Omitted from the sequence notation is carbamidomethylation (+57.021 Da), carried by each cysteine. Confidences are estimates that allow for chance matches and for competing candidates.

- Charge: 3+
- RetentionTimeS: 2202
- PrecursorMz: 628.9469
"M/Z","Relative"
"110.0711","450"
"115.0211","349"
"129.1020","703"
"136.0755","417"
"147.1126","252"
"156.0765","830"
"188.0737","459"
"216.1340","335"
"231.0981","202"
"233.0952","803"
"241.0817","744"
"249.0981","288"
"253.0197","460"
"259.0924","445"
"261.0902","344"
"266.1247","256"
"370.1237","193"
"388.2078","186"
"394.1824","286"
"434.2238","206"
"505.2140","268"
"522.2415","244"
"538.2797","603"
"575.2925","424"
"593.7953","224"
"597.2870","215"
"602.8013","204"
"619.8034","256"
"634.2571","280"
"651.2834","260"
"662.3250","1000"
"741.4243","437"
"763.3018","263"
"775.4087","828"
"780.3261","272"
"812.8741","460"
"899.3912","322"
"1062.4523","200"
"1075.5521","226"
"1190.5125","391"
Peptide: MEPVTHGAYGGGMYGTEK
How sure: 0.90
Mods: none
Formula: C81H121N21O27S2
Error: +0.3 ppm
Bond coverage: 7 of 17
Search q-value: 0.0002
Annotated peaks:
y1	147.1126
y4	434.2238
y5	597.2870
y9	899.3912
y10	1062.4523
y12	1190.5125
y16++	812.8741
b2	261.0902
y1-H2O	129.1020
a2	233.0952
int. HGA	266.1247
imm H	110.0711
imm Y	136.0755

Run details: The sample: organism: Glycine max; material: soybean protein isolate; extract: alkaline extraction, acid precipitation, soluble at pH 7.2, ultrafiltration 3 kDa. Proteins were subjected to digestion with trypsin. MS/MS on Orbitrap Exploris 480, fragmentation by HCD.